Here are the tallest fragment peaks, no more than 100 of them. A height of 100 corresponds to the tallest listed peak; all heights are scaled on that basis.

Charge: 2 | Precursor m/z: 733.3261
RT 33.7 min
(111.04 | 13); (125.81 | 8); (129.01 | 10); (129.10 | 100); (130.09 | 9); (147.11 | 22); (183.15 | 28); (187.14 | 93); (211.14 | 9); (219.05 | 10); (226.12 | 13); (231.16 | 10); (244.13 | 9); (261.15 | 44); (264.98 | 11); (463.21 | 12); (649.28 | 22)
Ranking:
1. LPTDFNEGESDNK [0.90]
PTMs: none
Molecular formula: C61H92N16O26
Calculated monoisotopic mass: 1464.6369 Da
Mass error: +0.5 ppm
Share of listed intensity explained: 60%
Bond coverage: 5 of 12
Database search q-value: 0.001
Order taken from the database: L1-P2, T3-E7, G8-E9, S10-D11
Peak labels: 147.11 y1+; 261.15 y2+; 463.21 y4+; 649.28 y6+; 211.14 b2+; 129.10 y1-H2O+; 130.09 y1-NH3+; 244.13 y2-NH3+; 183.15 a2+

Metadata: Runs appear to be phosphoproteomic analyses (HAMMOC phosphopeptide enrichment) of Klebsiella pneumoniae and a magA-related sample. Proteins were proteolysed with trypsin.